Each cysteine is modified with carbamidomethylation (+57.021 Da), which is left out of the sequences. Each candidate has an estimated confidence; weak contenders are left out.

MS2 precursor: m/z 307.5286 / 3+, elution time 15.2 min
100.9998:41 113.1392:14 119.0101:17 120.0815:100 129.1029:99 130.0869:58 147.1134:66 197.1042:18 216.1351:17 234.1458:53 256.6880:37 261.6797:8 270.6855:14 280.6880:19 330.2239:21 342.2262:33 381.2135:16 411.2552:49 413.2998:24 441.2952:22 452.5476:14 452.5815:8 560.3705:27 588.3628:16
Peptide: VGRKVFSK
Certainty: almost certain
Mods: none
Formula: C42H73N13O10
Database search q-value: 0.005
Source protein: Fibromodulin (FMOD, Q06828)
Neutral mass: 919.564 Da
Annotated peaks: immonium F (120.0815), a2 (129.1029), y1-NH3 (130.0869), y1 (147.1134), y2-H2O (216.1351), y2 (234.1458), b5-H2O++ (261.6797), b5++ (270.6855), GRK internal (342.2262), y3 (381.2135), y7++ (411.2552), a4 (413.2998), b4 (441.2952)

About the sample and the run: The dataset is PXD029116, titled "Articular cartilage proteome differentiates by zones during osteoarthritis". organism=Homo sapiens. Recorded for this sample: material: articular cartilage; extract: middle zone. The proteins had been digested by trypsin. Mass spectrometer: Q Exactive.